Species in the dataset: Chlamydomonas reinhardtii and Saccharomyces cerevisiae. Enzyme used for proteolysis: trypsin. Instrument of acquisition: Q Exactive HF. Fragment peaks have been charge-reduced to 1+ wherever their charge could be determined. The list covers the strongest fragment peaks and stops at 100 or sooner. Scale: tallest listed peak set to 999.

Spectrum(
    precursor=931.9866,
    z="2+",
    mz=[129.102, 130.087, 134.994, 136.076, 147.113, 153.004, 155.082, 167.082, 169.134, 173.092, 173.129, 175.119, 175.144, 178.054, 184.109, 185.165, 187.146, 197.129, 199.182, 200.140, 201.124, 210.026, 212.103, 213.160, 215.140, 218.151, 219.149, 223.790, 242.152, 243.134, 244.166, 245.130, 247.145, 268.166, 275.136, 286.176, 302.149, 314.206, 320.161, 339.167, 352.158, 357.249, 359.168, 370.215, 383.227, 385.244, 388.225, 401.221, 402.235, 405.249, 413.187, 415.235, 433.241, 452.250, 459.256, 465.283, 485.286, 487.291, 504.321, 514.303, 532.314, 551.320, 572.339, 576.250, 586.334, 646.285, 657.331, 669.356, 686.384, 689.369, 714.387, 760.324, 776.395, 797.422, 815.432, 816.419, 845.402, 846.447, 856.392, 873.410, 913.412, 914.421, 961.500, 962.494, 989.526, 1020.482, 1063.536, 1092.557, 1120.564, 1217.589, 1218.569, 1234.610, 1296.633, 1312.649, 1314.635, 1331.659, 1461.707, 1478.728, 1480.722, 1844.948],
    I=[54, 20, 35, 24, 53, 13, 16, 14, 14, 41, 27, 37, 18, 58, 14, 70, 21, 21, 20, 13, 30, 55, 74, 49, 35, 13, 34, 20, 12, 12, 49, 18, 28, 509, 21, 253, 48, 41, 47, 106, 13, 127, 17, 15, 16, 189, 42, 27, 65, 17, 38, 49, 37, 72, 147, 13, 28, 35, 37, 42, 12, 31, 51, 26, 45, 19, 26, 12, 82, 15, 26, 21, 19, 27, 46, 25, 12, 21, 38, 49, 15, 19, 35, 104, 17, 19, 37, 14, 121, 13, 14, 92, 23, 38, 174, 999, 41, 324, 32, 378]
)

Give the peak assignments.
{"147.113": "y(1) +K", "218.151": "y(2) +A", "402.235": "y(4) +PS", "459.256": "y(5) +G", "572.339": "y(6) +L", "686.384": "y(7) +N", "815.432": "y(8) +E", "962.494": "y(9) +F", "1063.536": "y(10) +T", "1120.564": "y(11) +G", "1234.610": "y(12) +N", "1331.659": "y(13) +P", "1478.728": "y(14) +F", "173.092": "b(2) +AT", "286.176": "b(3) +L", "385.244": "b(4) +V", "532.314": "b(5) +F", "129.102": "y(1)-H2O", "130.087": "y(1)-NH3", "200.140": "y(2)-H2O", "201.124": "y(2)-NH3", "669.356": "y(7)-NH3", "797.422": "y(8)-H2O", "1217.589": "y(12)-NH3", "1314.635": "y(13)-NH3", "657.331": "y(13)-H2O^2+", "1461.707": "y(14)-NH3", "155.082": "b(2)-H2O", "268.166": "b(3)-H2O", "514.303": "b(5)-H2O", "357.249": "a(4)", "504.321": "a(5)", "184.109": "internal PN-CO", "185.165": "internal LV-CO", "187.146": "internal TL-CO", "197.129": "internal TL-H2O", "212.103": "internal PN", "213.160": "internal LV", "215.140": "internal TL", "219.149": "internal VF-CO", "245.130": "internal FP", "247.145": "internal VF", "314.206": "internal TLV", "646.285": "internal PNGTFE"}

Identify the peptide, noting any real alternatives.
ATLVFPNGTFENLGPSAK
Confidence in the match: firm, 99%
Other candidates: n/a

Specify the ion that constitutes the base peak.
m/z 1331.659 = y(13); the last 13 residues (PNGTFENLGPSAK), charge 1+.